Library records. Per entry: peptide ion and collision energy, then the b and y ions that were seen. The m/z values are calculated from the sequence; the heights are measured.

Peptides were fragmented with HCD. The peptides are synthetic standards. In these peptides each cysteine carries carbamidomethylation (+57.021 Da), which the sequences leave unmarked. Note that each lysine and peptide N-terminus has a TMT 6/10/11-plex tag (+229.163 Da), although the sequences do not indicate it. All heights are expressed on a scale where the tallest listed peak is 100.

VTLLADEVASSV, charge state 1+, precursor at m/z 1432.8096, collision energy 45
329.239[85] <b1>, 430.286[100] <b2>, 543.370[35] <b3>, 656.454[15] <b4>, 727.492[5] <b5>
842.518[14] <b6>, 971.561[2] <b7>

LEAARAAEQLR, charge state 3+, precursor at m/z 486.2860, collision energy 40
175.119[100] <y1>, 288.203[11] <y2>, 343.254[24] <b1>, 385.740[29] <b5++>, 416.262[30] <y3>
421.258[6] <b6++>, 422.243[4] <y7++>, 456.777[22] <b7++>, 457.762[4] <y8++>, 472.297[53] <b2>
493.281[43] <y9++>, 521.298[72] <b8++>, 543.334[41] <b3>, 545.304[21] <y4>, 557.802[14] <y10++>
585.327[49] <b9++>, 614.371[22] <b4>, 616.341[28] <y5>, 641.869[13] <b10++>, 687.378[33] <y6>
1041.589[1] <b8>

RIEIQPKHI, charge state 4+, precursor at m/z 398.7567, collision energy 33
132.102[6] <y1>, 193.639[2] <b1++>, 269.161[14] <y2>, 314.703[11] <b3++>, 362.239[4] <y4++>
371.245[7] <b4++>, 426.269[3] <y5++>, 435.274[31] <b5++>, 441.955[100] <b7+++>, 483.800[6] <b6++>
487.642[21] <b8+++>, 547.332[1] <y7++>, 662.429[6] <b7++>, 723.471[2] <y4>, 869.541[2] <b5>

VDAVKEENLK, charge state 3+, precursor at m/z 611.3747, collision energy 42
329.239[32] <b1>, 376.276[76] <y1>, 444.266[100] <b2>, 486.318[11] <b5++>, 489.360[27] <y2>
515.303[36] <b3>, 550.839[12] <b6++>, 603.403[28] <y3>, 609.877[19] <y6++>, 614.371[27] <b4>
615.361[20] <b7++>, 659.411[10] <y7++>, 672.382[25] <b8++>, 694.929[37] <y8++>, 728.924[10] <b9++>
732.445[15] <y4>, 752.443[22] <y9++>, 861.488[21] <y5>, 1218.746[3] <y6>, 1343.757[3] <b8>

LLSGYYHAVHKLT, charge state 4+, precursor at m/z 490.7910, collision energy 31
120.066[7] <y1>, 233.150[14] <y2>, 343.254[37] <b1>, 345.548[8] <y7+++>, 364.237[12] <y4++>
399.903[19] <y8+++>, 413.771[4] <y5++>, 449.290[22] <y6++>, 456.338[39] <b2>, 457.585[65] <b10+++>
473.264[11] <y10+++>, 502.275[8] <y11+++>, 517.819[79] <y7++>, 532.292[23] <b7++>, 543.370[17] <b3>
567.811[46] <b8++>, 576.671[100] <b11+++>, 590.407[21] <y3>, 599.351[55] <y8++>, 600.392[90] <b4>
614.366[10] <b12+++>, 617.345[53] <b9++>, 680.882[12] <y9++>, 685.875[13] <b10++>, 709.393[12] <y10++>
727.466[16] <y4>, 752.909[10] <y11++>, 763.455[52] <b5>, 809.451[3] <y12++>, 826.535[11] <y5>
897.572[8] <y6>, 926.518[18] <b6>

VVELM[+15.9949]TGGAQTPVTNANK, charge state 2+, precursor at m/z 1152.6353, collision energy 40
329.239[84] <b1>, 376.276[37] <y1>, 428.307[47] <b2>, 490.319[25] <y2>, 557.350[100] <b3>
561.356[19] <y3>, 670.434[43] <b4>, 675.399[21] <y4>, 776.446[26] <y5>, 817.469[6] <b5>
875.515[3] <y6>, 972.568[48] <y7>, 1032.560[3] <b8>, 1073.615[9] <y8>, 1103.597[2] <b9>
1201.674[4] <y9>, 1329.732[3] <y11>, 1386.754[7] <y12>

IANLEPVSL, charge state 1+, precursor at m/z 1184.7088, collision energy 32
219.134[2] <y2>, 343.254[27] <b1>, 414.291[16] <b2>, 415.255[9] <y4>, 528.334[37] <b3>
641.418[38] <b4>, 770.461[100] <b5>, 867.514[7] <b6>, 966.582[13] <b7>, 1053.614[7] <b8>

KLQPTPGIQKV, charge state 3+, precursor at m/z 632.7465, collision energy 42
294.218[18] <b1++>, 350.760[27] <b2++>, 414.789[100] <b3++>, 435.784[10] <y6++>, 463.315[8] <b4++>
475.344[19] <y2>, 513.839[24] <b5++>, 587.428[15] <b1>, 590.876[8] <b7++>, 603.403[19] <y3>
647.418[1] <b8++>, 700.512[8] <b2>, 711.448[1] <b9++>, 716.487[5] <y4>, 773.508[9] <y5>
828.571[13] <b3>, 870.561[35] <y6>, 971.609[2] <y7>, 1026.671[3] <b5>, 1068.661[6] <y8>
1180.745[2] <b7>